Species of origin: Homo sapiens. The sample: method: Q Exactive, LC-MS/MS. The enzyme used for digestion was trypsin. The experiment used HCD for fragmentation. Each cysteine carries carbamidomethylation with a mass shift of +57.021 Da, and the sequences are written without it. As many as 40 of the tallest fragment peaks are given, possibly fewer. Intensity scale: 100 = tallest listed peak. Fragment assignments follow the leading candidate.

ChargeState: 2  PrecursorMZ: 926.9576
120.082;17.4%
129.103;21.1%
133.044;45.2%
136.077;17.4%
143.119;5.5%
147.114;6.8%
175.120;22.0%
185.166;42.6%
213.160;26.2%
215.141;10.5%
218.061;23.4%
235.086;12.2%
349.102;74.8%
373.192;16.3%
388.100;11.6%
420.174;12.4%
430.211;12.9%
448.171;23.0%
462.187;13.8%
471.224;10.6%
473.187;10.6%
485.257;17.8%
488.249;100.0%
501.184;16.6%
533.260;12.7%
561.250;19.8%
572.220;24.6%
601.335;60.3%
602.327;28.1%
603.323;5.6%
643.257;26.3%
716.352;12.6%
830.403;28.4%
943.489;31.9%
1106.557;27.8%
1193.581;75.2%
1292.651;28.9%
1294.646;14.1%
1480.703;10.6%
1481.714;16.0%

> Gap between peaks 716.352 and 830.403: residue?
A residue mass of 114.043, that of asparagine (N), matches the observed gap of 114.051.

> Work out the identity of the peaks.
y1+ 175.120; y4+ 488.249; y5+ 601.335; y6+ 716.352; y7+ 830.403; y8+ 943.489; y9+ 1106.557; y10+ 1193.581; y11+ 1292.651; y13+ 1480.703; b2+ 213.160; b3+ 373.192; b4+ 430.211; b5+ 561.250; y4-NH3+ 471.224; a2+ 185.166; a5+ 533.260; internal CG 218.061; internal CGM 349.102; internal VCGM 448.171; immonium C(cam) 133.044; immonium Y 136.077; y13+ iso1 1481.714

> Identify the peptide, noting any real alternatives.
{"LVCGMVSYLNDLPSQ[+0.9840]R": "99%"}

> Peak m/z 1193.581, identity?
That's y10+ at m/z 1193.581, in other words the last 10 residues (SYLNDLPSQR), charge 1+.

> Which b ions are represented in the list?
b2, b3, b4 and b5.